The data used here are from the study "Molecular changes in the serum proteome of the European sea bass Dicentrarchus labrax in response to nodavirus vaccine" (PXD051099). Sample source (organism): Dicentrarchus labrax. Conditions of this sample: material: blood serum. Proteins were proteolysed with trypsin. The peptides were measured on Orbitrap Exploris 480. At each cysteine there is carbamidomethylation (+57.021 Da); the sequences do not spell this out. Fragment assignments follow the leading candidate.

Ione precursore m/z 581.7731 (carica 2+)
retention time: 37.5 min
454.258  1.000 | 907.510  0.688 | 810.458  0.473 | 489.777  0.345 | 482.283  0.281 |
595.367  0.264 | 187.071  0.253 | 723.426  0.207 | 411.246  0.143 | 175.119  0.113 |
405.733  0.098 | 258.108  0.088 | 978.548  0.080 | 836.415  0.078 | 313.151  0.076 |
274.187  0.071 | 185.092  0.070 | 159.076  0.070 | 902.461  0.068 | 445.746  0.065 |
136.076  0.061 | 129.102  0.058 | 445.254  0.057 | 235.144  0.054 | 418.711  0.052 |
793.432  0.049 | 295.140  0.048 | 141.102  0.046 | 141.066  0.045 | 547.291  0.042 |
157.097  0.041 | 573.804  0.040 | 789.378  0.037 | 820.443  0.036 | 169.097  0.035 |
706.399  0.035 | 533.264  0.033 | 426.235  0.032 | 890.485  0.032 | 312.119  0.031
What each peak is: 836.415 is y7; 418.711 is y7 2+; 129.102 is y1-H2O; 141.066 is a2
Candidate sequences: {"[Gln->pyro-Glu]-QGSAPDQTTFK": 0.60}
Neutral mass: 1161.532 Da